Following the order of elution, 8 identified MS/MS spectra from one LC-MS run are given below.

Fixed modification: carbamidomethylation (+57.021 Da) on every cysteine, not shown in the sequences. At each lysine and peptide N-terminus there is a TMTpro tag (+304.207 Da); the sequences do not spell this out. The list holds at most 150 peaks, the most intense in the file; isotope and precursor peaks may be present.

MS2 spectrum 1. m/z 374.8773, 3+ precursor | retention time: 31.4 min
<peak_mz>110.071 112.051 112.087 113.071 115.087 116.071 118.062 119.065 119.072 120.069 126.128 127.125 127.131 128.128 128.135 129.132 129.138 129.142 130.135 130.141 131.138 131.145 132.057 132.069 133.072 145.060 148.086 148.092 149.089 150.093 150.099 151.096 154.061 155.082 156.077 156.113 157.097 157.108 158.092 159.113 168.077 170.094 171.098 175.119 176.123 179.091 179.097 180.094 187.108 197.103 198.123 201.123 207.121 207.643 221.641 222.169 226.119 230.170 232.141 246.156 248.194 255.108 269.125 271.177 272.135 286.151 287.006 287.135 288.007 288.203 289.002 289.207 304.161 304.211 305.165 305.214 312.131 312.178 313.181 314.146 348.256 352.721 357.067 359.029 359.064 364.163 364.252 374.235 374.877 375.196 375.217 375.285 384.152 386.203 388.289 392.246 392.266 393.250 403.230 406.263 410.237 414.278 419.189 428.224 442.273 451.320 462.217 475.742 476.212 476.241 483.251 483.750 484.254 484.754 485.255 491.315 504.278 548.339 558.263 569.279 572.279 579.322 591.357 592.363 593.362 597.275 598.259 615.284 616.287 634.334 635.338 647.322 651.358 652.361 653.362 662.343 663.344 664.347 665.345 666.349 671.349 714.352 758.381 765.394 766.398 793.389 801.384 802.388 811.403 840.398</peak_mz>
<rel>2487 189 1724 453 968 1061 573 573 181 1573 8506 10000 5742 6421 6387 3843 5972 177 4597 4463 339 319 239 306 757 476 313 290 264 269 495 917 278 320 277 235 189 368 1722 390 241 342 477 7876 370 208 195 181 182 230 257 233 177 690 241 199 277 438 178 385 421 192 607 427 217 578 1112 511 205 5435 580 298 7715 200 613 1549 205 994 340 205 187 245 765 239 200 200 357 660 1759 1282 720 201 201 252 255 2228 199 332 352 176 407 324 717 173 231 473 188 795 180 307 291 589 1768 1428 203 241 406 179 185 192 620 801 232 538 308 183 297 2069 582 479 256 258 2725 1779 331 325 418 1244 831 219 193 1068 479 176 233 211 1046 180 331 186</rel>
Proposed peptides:
* SVGRDER, high, 98%
Mods: only the fixed ones
Formula: C39[13C]7H80N14[15N]2O16
Bonds covered: 6 of 6
Interpreted peaks: imm R-NH3 (112.087); reporter ion (126.128); reporter ion (127.125); reporter ion (127.131); reporter ion (128.128); reporter ion (128.135); reporter ion (129.132); reporter ion (129.138); reporter ion (129.142); reporter ion (130.135); reporter ion (130.141); reporter ion (131.138); reporter ion (131.145); y1-H2O (157.108); y1-NH3 (158.092); y1 (175.119); y1+i (176.123); y2-H2O (286.151); y2-NH3 (287.135); y2 (304.161); y2+i (305.165); intact tag (305.214); b4^2 (352.721); a1 (364.252); prec^3 (374.877); b1 (392.246); b1+i (393.250); b5^2 (410.237); y3 (419.189); VGRD internal (428.224); b2 (491.315); b3 (548.339); y4-NH3 (558.263); y5-NH3 (615.284); y5-NH3+i (616.287); y6-NH3 (714.352)

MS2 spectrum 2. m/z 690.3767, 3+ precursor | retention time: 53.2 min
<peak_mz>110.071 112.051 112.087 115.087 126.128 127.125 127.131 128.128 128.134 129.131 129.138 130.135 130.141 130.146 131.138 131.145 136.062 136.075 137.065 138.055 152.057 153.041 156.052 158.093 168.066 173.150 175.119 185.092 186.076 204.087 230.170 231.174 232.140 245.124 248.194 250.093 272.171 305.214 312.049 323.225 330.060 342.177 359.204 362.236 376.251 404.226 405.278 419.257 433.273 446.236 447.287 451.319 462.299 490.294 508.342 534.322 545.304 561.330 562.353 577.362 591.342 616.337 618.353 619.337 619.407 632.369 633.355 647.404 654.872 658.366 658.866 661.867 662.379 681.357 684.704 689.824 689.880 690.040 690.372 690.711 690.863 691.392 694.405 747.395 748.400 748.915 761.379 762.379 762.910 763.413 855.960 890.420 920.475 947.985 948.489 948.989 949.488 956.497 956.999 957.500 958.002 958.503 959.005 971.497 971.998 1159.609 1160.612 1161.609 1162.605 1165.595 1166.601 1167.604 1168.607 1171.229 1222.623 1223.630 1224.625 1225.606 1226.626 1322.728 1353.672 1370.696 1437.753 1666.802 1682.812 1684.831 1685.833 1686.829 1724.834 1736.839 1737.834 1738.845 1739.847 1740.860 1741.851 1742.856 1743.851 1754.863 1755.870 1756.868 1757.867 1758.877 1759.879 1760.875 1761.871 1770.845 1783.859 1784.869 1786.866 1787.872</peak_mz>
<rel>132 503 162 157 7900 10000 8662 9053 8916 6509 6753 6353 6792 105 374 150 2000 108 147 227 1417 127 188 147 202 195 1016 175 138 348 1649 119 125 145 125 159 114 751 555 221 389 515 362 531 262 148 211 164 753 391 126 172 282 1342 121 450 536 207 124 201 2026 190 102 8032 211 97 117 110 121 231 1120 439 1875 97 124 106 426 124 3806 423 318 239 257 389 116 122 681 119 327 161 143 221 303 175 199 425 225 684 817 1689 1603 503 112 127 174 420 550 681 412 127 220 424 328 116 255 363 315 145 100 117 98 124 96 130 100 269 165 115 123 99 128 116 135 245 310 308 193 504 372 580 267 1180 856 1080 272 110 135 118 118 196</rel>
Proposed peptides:
* QQADKESEVSPSR, fairly high, 90%
Mods: only the fixed ones
Formula: C74[13C]14H147N21[15N]4O31
Bonds covered: 10 of 12
Interpreted peaks: imm R-NH3 (112.087); reporter ion (126.128); reporter ion (127.125); reporter ion (127.131); reporter ion (128.128); reporter ion (128.134); reporter ion (129.131); reporter ion (129.138); reporter ion (130.135); reporter ion (130.141); reporter ion (130.146); reporter ion (131.138); reporter ion (131.145); y1-NH3 (158.093); y1 (175.119); y2-NH3 (245.124); intact tag (305.214); y3-NH3 (342.177); y3 (359.204); a1 (405.278); b1 (433.273); y4 (446.236); y5 (545.304); b2 (561.330); b3 (632.369); b6^2 (654.872); y9^2 (661.867); prec-NH3^3 (684.704); prec^3 (690.372); prec^3+i (690.711); b4 (747.395); b4+i (748.400); y7 (761.379); y7+i (762.379); b8^2 (762.910); b8^2+i (763.413); b10^2 (855.960); y8 (890.420); y9 (1322.728); y10 (1437.753)

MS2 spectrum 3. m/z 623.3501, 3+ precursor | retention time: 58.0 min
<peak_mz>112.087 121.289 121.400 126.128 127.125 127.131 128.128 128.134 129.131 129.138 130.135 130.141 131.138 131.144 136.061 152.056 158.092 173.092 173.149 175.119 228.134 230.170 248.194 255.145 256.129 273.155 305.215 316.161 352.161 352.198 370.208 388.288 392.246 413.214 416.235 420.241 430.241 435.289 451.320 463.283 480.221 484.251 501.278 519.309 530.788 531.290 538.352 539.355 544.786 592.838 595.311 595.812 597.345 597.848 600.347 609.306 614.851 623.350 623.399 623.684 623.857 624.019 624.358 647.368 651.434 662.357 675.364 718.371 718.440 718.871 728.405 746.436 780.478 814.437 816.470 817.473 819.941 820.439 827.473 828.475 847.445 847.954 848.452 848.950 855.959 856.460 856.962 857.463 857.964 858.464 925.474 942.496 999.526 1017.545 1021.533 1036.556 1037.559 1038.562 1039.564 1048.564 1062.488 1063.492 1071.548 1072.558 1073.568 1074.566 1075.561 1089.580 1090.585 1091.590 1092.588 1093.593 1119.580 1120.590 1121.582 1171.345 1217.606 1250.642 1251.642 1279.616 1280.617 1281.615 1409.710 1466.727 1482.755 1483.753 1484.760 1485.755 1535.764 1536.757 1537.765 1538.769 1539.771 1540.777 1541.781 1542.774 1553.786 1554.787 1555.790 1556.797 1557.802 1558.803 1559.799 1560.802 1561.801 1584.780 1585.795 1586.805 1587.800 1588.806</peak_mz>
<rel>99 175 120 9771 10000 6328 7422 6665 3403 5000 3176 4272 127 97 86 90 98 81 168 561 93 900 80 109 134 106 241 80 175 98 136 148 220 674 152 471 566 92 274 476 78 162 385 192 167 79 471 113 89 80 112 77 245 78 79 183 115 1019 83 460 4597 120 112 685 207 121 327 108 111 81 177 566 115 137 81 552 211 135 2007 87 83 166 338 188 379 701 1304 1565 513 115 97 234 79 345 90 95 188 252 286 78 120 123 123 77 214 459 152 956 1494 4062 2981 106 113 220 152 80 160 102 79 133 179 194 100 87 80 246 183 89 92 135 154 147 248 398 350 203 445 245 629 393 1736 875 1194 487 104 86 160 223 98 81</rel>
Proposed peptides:
* SAPDRQEEISK, fairly high, 90%
Mods: only the fixed ones
Formula: C67[13C]14H136N18[15N]4O27
Bonds covered: 8 of 10
Interpreted peaks: imm R-NH3 (112.087); reporter ion (126.128); reporter ion (127.125); reporter ion (127.131); reporter ion (128.128); reporter ion (128.134); reporter ion (129.131); reporter ion (129.138); reporter ion (130.135); reporter ion (130.141); reporter ion (131.138); reporter ion (131.144); intact tag (305.215); b1 (392.246); b5^2 (416.235); a2 (435.289); y1 (451.320); b2 (463.283); y2 (538.352); y2+i (539.355); b7^2 (544.786); y7^2 (597.345); y7^2+i (597.848); b8^2 (609.306); prec^3 (623.350); prec^3+i (623.684); prec^3+2i (624.019); prec^3+3i (624.358); a4 (647.368); y3 (651.434); b4 (675.364); y4 (780.478); b5-NH3 (814.437); b6-NH3 (942.496); b7-NH3 (1071.548); b7-NH3+i (1072.558); b8 (1217.606)

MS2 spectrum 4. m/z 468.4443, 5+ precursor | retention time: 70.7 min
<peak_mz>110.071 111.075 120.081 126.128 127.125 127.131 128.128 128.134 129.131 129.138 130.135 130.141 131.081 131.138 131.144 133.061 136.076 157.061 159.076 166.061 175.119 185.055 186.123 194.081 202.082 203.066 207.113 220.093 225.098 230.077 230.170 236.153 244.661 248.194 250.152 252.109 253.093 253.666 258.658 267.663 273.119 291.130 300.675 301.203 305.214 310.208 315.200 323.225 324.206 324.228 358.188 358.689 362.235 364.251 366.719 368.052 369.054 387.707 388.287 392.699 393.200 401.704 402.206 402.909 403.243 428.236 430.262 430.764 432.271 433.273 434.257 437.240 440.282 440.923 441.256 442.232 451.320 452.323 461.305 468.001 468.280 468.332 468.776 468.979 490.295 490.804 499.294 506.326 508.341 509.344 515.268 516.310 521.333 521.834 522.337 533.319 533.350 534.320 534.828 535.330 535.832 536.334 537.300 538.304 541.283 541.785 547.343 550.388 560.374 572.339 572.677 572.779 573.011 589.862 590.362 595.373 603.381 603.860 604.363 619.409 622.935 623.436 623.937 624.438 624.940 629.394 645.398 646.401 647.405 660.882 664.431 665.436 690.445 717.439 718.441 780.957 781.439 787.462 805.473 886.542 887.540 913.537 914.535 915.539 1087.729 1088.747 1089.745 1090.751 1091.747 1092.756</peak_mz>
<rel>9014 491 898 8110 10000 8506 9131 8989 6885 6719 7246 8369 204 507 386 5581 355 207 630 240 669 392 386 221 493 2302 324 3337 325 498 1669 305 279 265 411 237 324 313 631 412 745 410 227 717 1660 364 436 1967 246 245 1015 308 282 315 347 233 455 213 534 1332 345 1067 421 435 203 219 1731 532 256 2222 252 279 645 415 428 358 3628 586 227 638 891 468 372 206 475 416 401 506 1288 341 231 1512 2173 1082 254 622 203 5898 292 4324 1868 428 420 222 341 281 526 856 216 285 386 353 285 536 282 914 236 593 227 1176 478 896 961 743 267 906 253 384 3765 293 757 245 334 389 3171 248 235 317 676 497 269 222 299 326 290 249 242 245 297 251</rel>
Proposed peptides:
* GHTDSVQDISFDHSGK, high, 99%
Mods: only the fixed ones
Formula: C88[13C]14H158N24[15N]4O34
Bonds covered: 12 of 15
Interpreted peaks: imm H (110.071); imm H+i (111.075); imm F (120.081); reporter ion (126.128); reporter ion (127.125); reporter ion (127.131); reporter ion (128.128); reporter ion (128.134); reporter ion (129.131); reporter ion (129.138); reporter ion (130.135); reporter ion (130.141); reporter ion (131.138); reporter ion (131.144); b2^2 (250.152); b3^2 (300.675); intact tag (305.214); b4^2 (358.188); b4^2+i (358.689); b1 (362.235); y4^2 (366.719); b5-H2O^2 (392.699); b5-H2O^2+i (393.200); b5^2 (401.704); b5^2+i (402.206); b6-H2O^2 (442.232); y1 (451.320); y1+i (452.323); b2 (499.294); y2 (508.341); y2+i (509.344); b7^2 (515.268); y7^2 (541.283); y7^2+i (541.785); b8^2 (572.779); y3 (595.373)

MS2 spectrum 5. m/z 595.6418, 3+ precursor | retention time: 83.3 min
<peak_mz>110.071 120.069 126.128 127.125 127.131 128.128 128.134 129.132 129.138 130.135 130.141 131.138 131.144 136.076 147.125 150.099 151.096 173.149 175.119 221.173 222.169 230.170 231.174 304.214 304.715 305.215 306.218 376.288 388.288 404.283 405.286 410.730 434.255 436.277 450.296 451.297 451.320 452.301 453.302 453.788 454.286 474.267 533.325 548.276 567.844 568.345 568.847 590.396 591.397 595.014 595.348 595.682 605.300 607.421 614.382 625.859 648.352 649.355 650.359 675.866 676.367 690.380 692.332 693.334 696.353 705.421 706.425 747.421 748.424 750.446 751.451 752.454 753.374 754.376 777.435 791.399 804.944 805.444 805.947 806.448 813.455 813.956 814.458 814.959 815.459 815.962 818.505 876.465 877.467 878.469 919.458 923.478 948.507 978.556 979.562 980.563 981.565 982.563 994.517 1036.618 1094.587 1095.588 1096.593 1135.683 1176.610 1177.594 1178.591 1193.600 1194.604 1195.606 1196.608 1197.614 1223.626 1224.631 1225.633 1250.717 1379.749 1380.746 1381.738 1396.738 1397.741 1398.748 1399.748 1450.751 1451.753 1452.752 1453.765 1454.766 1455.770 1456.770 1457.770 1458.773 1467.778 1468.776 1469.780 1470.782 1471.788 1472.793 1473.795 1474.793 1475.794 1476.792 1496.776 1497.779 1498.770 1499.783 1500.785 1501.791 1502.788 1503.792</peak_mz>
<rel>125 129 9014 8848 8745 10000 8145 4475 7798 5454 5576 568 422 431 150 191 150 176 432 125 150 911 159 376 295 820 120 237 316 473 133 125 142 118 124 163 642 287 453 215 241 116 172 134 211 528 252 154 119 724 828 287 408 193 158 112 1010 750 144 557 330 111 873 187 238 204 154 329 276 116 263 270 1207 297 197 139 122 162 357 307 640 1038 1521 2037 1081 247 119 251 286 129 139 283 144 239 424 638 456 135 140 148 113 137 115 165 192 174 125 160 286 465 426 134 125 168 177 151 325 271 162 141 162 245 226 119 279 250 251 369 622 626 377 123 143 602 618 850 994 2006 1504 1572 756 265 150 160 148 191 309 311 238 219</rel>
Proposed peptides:
* EFDGIGAVSGGGATSR, fairly high, 90%
Mods: only the fixed ones
Formula: C69[13C]7H122N20[15N]2O27
Bonds covered: 10 of 15
Interpreted peaks: reporter ion (126.128); reporter ion (127.125); reporter ion (127.131); reporter ion (128.128); reporter ion (128.134); reporter ion (129.132); reporter ion (129.138); reporter ion (130.135); reporter ion (130.141); reporter ion (131.138); reporter ion (131.144); y1 (175.119); intact tag (305.215); intact tag+i (306.218); b1 (434.255); y6 (548.276); y7 (605.300); y8 (692.332); y8+i (693.334); b3 (696.353); b4 (753.374); b4+i (754.376); y9 (791.399); y11 (919.458); b6 (923.478); b7 (994.517)

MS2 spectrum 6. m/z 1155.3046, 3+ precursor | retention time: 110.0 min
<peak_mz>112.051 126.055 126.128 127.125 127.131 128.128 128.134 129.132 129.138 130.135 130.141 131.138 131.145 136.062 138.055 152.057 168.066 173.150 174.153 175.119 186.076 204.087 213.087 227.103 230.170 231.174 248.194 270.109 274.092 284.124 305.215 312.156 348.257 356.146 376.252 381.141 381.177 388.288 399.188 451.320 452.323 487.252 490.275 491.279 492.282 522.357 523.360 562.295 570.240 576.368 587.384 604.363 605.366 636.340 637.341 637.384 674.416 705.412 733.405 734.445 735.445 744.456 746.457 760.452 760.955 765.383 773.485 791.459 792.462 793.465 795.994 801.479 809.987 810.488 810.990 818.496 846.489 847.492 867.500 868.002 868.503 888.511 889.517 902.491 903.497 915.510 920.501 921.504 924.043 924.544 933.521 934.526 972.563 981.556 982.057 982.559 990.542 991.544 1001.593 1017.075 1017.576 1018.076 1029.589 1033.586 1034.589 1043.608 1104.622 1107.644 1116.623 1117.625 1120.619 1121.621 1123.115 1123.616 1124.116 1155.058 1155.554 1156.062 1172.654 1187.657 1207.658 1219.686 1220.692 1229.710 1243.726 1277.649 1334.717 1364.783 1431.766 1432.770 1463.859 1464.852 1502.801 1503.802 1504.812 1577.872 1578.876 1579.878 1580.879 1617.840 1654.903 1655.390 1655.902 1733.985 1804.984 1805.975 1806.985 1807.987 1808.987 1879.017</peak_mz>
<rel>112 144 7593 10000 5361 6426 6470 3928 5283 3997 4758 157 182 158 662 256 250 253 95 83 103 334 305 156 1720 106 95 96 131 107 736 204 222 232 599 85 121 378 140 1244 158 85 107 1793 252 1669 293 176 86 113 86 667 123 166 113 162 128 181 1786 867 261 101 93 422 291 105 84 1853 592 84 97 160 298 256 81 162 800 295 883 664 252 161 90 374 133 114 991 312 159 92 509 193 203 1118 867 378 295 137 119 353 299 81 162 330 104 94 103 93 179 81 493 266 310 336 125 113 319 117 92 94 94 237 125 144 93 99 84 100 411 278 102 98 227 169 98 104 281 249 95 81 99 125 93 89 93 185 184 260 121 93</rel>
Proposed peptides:
* ADIEISGPKVDIDAPDVSIEGPDAK, high, 99%
Mods: only the fixed ones
Formula: C134[13C]21H254N30[15N]6O51
Bonds covered: 22 of 24
Interpreted peaks: reporter ion (126.128); reporter ion (127.125); reporter ion (127.131); reporter ion (128.128); reporter ion (128.134); reporter ion (129.132); reporter ion (129.138); reporter ion (130.135); reporter ion (130.141); reporter ion (131.138); reporter ion (131.145); PD internal (213.087); GPD internal (270.109); DAP internal (284.124); intact tag (305.215); PDV internal (312.156); a1 (348.257); b1 (376.252); PDVS internal (399.188); y1 (451.320); y1+i (452.323); b2 (491.279); b2+i (492.282); y2 (522.357); y2+i (523.360); a3 (576.368); GPK internal (587.384); b3 (604.363); b3+i (605.366); y3 (637.384); SGPK internal (674.416); a4 (705.412); b4 (733.405); PKVD internal (744.456); b9^2 (760.452); b9^2+i (760.955); y5 (791.459); y5+i (792.462); y5+2i (793.465); b10-NH3^2 (801.479); b10^2 (809.987); b10^2+i (810.488); b10^2+2i (810.990); a5 (818.496); b5 (846.489); b5+i (847.492); b11^2 (867.500); b11^2+i (868.002); b11^2+2i (868.503); y6-H2O (902.491); y6-H2O+i (903.497); b6-H2O (915.510); y6 (920.501); y6+i (921.504); b12^2 (924.043); b12^2+i (924.544); b6 (933.521); b6+i (934.526); PKVDID internal (972.563); b13^2 (981.556); b13^2+i (982.057); b13^2+2i (982.559); b7 (990.542); b7+i (991.544); b14^2 (1017.075); b14^2+i (1017.576); b14^2+2i (1018.076); y7 (1033.586); y7+i (1034.589); y8 (1120.619); y8+i (1121.621); b16^2 (1123.115); b16^2+i (1123.616); b16^2+2i (1124.116); b17^2 (1172.654); y9 (1219.686); y9+i (1220.692); y10 (1334.717); y11 (1431.766); y11+i (1432.770); y12 (1502.801); y12+i (1503.802); y12+2i (1504.812); y13 (1617.840); b11 (1733.985)

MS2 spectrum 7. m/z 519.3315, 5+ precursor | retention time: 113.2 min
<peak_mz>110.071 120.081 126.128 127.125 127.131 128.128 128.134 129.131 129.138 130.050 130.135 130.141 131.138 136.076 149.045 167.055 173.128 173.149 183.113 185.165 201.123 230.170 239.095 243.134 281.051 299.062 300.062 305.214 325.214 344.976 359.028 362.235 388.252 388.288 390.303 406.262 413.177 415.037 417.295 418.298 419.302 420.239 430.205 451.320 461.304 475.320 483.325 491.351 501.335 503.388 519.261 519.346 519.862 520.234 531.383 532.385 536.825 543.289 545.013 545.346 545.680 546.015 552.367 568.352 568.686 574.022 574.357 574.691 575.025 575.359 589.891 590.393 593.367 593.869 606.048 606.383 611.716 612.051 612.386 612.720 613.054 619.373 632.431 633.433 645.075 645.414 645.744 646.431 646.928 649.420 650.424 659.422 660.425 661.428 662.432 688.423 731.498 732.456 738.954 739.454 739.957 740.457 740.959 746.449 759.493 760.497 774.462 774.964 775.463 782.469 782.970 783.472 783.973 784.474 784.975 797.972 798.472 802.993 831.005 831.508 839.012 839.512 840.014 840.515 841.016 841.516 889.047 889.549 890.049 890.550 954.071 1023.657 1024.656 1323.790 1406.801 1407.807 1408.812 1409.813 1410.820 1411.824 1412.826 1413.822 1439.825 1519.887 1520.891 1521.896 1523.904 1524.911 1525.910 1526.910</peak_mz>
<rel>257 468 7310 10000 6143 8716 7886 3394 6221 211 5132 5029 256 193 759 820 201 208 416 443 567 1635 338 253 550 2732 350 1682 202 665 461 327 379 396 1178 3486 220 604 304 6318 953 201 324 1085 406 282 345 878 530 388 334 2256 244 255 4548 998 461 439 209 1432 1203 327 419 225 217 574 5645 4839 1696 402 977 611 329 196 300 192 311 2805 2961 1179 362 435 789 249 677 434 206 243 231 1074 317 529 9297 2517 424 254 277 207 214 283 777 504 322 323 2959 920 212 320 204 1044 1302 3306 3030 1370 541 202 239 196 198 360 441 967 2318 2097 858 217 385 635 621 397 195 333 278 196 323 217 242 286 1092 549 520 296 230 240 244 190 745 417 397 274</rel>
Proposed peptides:
* LLEVLSGERLPKPTK, high, 99%
Mods: only the fixed ones
Formula: C100[13C]21H209N23[15N]6O31
Bonds covered: 12 of 14
Interpreted peaks: reporter ion (126.128); reporter ion (127.125); reporter ion (127.131); reporter ion (128.128); reporter ion (128.134); reporter ion (129.131); reporter ion (129.138); reporter ion (130.135); reporter ion (130.141); reporter ion (131.138); LS-CO internal (173.128); LS-H2O internal (183.113); LS internal (201.123); LE internal (243.134); intact tag (305.214); y3^2 (325.214); a1 (390.303); b1 (418.298); b1+i (419.302); SGER internal (430.205); y1 (451.320); y7^3 (483.325); a2 (503.388); b2 (531.383); b2+i (532.385); y9^3 (545.346); y9^3+i (545.680); y9^3+2i (546.015); y2 (552.367); y10^3 (574.357); y10^3+i (574.691); y10^3+2i (575.025); y10^3+3i (575.359); y5^2 (589.891); y5^2+i (590.393); y11^3 (612.051); y11^3+i (612.386); y11^3+2i (612.720); y11^3+3i (613.054); a3 (632.431); a3+i (633.433); y12^3 (645.075); y12^3+i (645.414); y12^3+2i (645.744); y6^2 (646.431); y6^2+i (646.928); y3 (649.420); y3+i (650.424); b3 (660.425); b3+i (661.428); b3+2i (662.432); a4 (731.498); b4 (759.493); b4+i (760.497)

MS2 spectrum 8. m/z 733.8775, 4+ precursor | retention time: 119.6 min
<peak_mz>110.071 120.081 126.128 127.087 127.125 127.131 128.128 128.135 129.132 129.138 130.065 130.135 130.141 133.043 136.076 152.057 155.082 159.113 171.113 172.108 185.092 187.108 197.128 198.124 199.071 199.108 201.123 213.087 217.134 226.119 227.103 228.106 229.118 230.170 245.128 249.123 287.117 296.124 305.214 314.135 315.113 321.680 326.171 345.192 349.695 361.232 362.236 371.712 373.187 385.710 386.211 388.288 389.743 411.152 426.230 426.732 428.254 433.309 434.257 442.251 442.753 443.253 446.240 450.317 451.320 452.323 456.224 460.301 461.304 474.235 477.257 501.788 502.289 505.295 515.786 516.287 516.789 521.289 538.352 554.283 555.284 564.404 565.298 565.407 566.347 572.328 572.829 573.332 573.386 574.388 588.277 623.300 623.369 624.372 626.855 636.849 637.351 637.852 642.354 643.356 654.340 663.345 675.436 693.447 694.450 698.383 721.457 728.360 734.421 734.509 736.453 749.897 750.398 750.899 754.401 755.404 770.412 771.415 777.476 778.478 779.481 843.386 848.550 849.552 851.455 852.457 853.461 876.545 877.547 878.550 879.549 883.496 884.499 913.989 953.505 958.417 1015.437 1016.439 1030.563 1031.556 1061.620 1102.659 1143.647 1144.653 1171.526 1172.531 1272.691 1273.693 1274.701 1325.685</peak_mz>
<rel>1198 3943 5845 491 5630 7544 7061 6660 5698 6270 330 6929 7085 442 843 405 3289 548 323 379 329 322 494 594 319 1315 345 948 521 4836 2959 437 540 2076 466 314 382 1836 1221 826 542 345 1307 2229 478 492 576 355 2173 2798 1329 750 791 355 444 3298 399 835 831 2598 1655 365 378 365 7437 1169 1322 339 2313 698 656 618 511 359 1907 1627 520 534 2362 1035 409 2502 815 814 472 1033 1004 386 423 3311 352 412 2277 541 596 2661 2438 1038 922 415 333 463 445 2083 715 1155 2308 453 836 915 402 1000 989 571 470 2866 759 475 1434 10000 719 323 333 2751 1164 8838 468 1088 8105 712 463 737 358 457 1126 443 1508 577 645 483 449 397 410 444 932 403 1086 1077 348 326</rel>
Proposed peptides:
* EMYDDGVGLPFQSQPDLIGDK, high, 99%
Mods: only the fixed ones
Formula: C118[13C]14H204N26[15N]4O42S
Bonds covered: 12 of 20
Interpreted peaks: imm F (120.081); reporter ion (126.128); reporter ion (127.125); reporter ion (127.131); reporter ion (128.128); reporter ion (128.135); reporter ion (129.132); reporter ion (129.138); reporter ion (130.135); reporter ion (130.141); imm Y (136.076); intact tag (305.214); y1-H2O (433.309); b1 (434.257); y1 (451.320); y1+i (452.323); b2 (565.298); y2 (566.347); y3 (623.369); y3+i (624.372); b3 (728.360); y4 (736.453); b4 (843.386); b5 (958.417); b6 (1015.437); b6+i (1016.439); y7 (1061.620); b8 (1171.526); b8+i (1172.531)
Likely interfering peptide: GVLFGVPGAFTPGCSK/3 at m/z 734.75, with b2 (461.304); y2 (538.352); b3 (574.388); y3 (698.383); b4 (721.457); y4 (755.404); b5 (778.478); y5 (852.457); b6 (877.547); y6 (953.505); b9 (1102.659); y10 (1325.685)

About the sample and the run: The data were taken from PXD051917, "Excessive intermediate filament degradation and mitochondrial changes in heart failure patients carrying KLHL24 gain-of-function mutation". This one is from Homo sapiens. Digestion protease: trypsin. Data were collected with HCD fragmentation on Orbitrap Exploris 480.